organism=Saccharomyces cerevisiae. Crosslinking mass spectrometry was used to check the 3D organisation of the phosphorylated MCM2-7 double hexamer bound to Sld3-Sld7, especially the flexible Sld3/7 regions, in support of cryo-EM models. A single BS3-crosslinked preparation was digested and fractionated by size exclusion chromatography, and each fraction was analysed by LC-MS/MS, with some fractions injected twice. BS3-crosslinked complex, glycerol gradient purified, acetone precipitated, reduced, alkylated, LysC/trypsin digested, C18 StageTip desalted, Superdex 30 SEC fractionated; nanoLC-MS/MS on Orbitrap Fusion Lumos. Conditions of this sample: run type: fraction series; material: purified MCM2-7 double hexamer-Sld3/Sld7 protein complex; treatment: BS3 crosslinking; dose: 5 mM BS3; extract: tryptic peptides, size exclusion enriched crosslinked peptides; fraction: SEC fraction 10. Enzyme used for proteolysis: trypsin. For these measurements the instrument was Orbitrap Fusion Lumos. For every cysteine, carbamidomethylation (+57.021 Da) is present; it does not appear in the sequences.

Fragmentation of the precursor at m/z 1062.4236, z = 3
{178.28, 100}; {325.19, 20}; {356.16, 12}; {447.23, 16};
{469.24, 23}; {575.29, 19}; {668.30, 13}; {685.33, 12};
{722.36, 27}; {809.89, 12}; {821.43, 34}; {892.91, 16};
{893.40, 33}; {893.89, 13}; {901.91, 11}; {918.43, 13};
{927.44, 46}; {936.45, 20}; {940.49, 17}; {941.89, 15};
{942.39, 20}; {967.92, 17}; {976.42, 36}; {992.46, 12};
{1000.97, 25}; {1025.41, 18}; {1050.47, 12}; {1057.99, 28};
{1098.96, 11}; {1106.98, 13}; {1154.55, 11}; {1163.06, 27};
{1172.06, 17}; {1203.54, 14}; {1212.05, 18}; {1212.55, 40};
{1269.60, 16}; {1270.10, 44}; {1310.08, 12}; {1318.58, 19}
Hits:
1. AAIGSS(ph)PLNFPS(ph)S(ph)SQRQNS(ph)DVFQSQGR, speculative
2. AAIGSS(ph)PLNFPS(ph)S(ph)S(ph)QRQNSDVFQSQGR, speculative
3. AAIGS(ph)SPLNFPS(ph)S(ph)SQRQNS(ph)DVFQSQGR, speculative
4. AAIGS(ph)SPLNFPS(ph)S(ph)S(ph)QRQNSDVFQSQGR, speculative
Neutral mass: 3184.249 Da
Peak assignments under the best match: 325.19 [internal PLN], 447.23 [y4], 469.24 [b6-98], 575.29 [y5], 722.36 [y6], 809.89 [y14-98^2], 821.43 [y7], 936.45 [y8], 940.49 [b10-98], 1025.41 [y17-98^2]